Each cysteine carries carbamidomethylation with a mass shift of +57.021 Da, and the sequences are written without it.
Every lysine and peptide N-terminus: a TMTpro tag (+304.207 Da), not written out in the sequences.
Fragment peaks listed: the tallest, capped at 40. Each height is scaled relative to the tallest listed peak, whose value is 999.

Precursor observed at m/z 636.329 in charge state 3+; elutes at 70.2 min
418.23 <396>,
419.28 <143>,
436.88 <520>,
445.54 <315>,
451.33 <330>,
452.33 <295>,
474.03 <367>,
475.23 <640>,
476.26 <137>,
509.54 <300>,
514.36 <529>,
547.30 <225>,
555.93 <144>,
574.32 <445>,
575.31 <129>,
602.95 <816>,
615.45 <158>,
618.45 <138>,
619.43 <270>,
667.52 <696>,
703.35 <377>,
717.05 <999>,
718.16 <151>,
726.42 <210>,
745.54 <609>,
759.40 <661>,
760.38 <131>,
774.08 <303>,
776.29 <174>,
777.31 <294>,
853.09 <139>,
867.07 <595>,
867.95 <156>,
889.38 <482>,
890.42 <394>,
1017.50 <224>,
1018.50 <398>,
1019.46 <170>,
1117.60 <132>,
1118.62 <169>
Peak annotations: 418.23 (y3 +GWR); 475.23 (y4 +G); 574.32 (y5 +V); 703.35 (y6 +E); 889.38 (y7 +W); 1017.50 (y8 +Q); 777.31 (b6); 1018.50 (b8 +LQ); 602.95 (b9++ +W); 667.52 (b10++ +E); 717.05 (b11++ +V); 745.54 (b12++ +G); 774.08 (b13++ +G); 867.07 (b14++ +W); 759.40 (b6-H2O); 445.54 (y7++ or b7++); 509.54 (y8++ or b8++); 476.26 (y4 13C); 575.31 (y5 13C); 760.38 (b6-H2O 13C); 1019.46 (b8 13C)
Proposed sequence: AAADGSLQWEVGGWR (almost certain)
Chemical formula: C79[13C]7H128N22[15N]2O25
Monoisotopic mass: 1905.9658 Da
Intensity explained: 66%
Source protein: RUS family member 1 (RUSF1, Q96GQ5)
Species: Homo sapiens
Neutral mass: 1905.965 Da
Residues the ladder does not order: A1-S6

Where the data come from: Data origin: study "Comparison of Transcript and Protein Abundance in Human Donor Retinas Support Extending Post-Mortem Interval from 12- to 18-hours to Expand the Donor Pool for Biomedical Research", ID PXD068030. Organism(s): Homo sapiens. Experimental condition: material: retina (macular punch inferior to fovea); mixed in multiplex: post-mortem interval 12 h and 18 h, 7 donors; fraction: high pH fraction 26% acetonitrile. The proteins had been digested by trypsin. Mass spectrometer: Orbitrap Eclipse. Fragmentation method: CID. Expect fragment mass errors of up to 0.5 m/z.